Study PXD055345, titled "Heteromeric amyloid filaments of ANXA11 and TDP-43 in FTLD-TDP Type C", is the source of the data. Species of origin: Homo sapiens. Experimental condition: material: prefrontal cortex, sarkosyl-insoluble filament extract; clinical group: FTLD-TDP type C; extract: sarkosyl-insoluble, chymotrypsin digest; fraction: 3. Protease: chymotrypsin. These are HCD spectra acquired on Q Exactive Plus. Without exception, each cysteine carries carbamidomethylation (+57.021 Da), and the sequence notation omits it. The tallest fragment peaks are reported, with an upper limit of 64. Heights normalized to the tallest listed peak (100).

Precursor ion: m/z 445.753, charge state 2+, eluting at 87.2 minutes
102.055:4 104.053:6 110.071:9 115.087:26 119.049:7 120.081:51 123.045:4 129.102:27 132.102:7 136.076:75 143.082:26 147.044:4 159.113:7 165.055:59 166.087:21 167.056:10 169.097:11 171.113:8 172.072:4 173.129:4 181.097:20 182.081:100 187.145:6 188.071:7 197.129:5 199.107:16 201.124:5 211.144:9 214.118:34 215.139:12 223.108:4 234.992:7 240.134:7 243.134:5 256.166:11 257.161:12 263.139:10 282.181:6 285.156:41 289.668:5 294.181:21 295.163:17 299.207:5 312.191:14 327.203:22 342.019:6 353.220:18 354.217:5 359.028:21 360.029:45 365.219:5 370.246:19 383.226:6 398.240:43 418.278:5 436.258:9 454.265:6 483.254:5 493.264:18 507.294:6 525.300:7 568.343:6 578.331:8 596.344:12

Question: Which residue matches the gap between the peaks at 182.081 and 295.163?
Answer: Taking the difference yields 113.082, in agreement with leucine or isoleucine (L/I), residue mass 113.084.

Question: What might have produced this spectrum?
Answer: AAAALPTLY
How sure: 99%
Could also be: none close

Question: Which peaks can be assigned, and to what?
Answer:
115.087  a(2)
136.076  immonium Y
143.082  b(2)
182.081  y(1)
214.118  b(3)
256.166  int. AAL
257.161  a(4)
282.181  int. ALP
285.156  b(4)
294.181  int. LPT-H2O
295.163  y(2)
312.191  int. LPT
327.203  int. AAAL
353.220  int. AALP
370.246  a(5)
383.226  int. ALPT
398.240  b(5)
493.264  y(4)
568.343  a(7)
578.331  b(7)-H2O
596.344  b(7)

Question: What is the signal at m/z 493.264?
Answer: The peak at m/z 493.264 is assigned to y(4), which represents the last 4 residues (PTLY), charge 1+.

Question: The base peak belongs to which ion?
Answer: m/z 182.081: y(1), the last residue (Y), charge 1+.

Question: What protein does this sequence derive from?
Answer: CUGBP Elav-like family member 1 (CELF1, Q92879), residues 370 to 378; it is shared, with other genes numbering 1.

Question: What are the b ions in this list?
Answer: b2, b3, b4, b5 and b7.